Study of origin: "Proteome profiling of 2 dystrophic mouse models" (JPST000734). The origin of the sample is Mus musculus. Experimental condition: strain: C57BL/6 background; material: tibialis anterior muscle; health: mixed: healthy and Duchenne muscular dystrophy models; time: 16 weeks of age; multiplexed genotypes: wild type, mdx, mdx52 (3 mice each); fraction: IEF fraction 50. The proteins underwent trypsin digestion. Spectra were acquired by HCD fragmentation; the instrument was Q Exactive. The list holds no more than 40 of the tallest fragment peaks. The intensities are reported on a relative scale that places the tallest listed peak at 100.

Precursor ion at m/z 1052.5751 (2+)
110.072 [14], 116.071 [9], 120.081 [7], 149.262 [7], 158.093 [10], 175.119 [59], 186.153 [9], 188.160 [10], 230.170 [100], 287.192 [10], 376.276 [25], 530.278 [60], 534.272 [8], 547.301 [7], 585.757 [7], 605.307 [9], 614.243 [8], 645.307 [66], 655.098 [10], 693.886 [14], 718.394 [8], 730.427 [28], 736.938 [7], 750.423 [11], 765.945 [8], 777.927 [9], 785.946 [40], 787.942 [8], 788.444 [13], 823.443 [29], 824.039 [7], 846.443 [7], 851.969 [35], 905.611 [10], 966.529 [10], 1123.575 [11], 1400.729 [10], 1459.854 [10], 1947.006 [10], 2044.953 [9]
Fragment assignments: {"175.119": "y1+ +R", "534.272": "y4+ +MVE", "605.307": "y5+ +A", "718.394": "y6+ +L", "846.443": "y7+ +Q", "1459.854": "y10+ +LK(+229.16)E(+14.02)", "730.427": "y10++", "787.942": "y11++ +D", "287.192": "b1+ +(+229.16)-G", "530.278": "b3+ +QD", "645.307": "b4+ +D", "693.886": "b8++", "750.423": "b9++ +L", "785.946": "b10++ +A", "158.093": "y1-NH3+", "230.170": "intact tag", "788.444": "y11++ M+1"}
Likeliest peptide: (+229.16)-GQDDLK(+229.16)E(+14.02)QLAMVER [85%]; something unlisted [15%]
Molecular formula: C84[13C]8H156N22[15N]2O29S
Precursor mass error: -2.1 ppm
Matched intensity: 63%
Cleavages seen: 8 of 13